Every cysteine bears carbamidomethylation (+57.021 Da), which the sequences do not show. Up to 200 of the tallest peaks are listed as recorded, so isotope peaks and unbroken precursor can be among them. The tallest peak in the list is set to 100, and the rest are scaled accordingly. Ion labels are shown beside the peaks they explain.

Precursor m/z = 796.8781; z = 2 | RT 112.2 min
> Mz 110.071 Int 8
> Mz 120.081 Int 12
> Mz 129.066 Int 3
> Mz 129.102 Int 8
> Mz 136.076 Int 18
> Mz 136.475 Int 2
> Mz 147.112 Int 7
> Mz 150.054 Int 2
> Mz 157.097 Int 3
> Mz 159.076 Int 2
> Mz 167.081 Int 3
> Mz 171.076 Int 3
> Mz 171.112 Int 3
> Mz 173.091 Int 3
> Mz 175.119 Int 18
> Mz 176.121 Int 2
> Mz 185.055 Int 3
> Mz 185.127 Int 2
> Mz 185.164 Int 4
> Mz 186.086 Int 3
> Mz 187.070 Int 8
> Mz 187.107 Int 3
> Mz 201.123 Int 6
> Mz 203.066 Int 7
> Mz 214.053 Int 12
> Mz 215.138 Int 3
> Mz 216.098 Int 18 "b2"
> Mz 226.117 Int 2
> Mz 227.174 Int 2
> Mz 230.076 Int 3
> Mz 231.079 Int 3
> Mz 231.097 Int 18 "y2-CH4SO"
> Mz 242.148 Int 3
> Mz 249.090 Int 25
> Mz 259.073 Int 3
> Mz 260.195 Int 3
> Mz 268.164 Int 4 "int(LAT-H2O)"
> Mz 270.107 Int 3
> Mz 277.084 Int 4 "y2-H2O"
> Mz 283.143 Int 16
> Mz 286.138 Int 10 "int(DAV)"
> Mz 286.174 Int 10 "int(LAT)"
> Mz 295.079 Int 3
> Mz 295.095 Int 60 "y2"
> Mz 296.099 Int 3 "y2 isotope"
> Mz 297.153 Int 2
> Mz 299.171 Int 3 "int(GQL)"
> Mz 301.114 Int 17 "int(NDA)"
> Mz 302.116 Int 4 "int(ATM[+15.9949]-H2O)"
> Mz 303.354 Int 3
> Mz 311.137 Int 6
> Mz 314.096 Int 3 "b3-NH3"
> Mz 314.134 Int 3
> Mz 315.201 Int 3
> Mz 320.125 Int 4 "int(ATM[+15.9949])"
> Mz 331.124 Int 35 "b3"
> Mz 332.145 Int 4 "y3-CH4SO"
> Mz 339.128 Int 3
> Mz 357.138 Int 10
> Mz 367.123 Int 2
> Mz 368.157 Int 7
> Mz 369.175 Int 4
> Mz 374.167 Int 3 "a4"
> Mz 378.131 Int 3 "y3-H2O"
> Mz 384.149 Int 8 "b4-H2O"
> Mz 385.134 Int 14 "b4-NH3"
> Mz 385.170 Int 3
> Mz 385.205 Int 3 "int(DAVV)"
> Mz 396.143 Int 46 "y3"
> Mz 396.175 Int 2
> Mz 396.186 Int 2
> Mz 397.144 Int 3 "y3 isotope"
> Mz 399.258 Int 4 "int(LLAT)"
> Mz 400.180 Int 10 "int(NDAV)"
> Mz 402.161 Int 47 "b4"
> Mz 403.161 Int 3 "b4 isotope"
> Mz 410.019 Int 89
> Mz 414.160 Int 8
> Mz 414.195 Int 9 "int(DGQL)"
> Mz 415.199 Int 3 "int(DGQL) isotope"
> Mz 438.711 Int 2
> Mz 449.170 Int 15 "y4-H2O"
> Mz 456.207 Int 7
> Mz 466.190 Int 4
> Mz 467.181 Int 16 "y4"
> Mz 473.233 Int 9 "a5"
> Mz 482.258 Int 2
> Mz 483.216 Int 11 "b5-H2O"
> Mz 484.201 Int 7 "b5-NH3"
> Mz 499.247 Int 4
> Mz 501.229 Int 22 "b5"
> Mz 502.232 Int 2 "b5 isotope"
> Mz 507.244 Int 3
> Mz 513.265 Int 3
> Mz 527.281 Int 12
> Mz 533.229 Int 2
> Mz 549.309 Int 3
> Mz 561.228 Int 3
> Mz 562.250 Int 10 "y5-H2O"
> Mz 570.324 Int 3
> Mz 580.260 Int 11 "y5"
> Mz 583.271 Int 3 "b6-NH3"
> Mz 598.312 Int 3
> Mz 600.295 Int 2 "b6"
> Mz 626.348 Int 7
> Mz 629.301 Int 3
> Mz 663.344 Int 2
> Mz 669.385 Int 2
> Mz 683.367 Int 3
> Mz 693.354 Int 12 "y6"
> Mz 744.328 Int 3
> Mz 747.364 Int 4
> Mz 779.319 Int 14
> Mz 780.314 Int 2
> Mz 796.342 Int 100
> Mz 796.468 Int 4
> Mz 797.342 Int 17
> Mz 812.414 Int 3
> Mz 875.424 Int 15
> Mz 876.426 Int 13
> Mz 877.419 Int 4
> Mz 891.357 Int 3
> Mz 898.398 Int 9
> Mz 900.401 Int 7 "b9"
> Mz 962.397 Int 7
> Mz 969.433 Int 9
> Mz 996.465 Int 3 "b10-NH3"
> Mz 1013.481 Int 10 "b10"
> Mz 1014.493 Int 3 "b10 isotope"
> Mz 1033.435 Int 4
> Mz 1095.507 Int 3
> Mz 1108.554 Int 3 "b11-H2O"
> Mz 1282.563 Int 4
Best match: TNDAVVDGQLLATM[+15.9949]E (confidence 99%)
Calculated monoisotopic mass: 1591.7400 Da
Mass error: +1.1 ppm
Matched intensity: 44%
Bond coverage: 10 of 14
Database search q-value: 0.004
Precursor neutral mass: 1591.742 Da
Specificity: one end was not made by the enzyme

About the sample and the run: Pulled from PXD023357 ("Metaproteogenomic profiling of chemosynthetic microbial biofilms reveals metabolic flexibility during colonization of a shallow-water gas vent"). Recorded for this sample: organism: microbial mat metagenome (Epsilon- and Gammaproteobacteria); material: filamentous microbial biofilm; setting: shallow-water marine gas vent, about 3 m depth; extract: total protein, Laemmli buffer and urea, in-gel trypsin digest; method: label-free nanoLC-MS/MS, C18, Q Exactive HF, data-dependent acquisition. The proteins underwent trypsin digestion.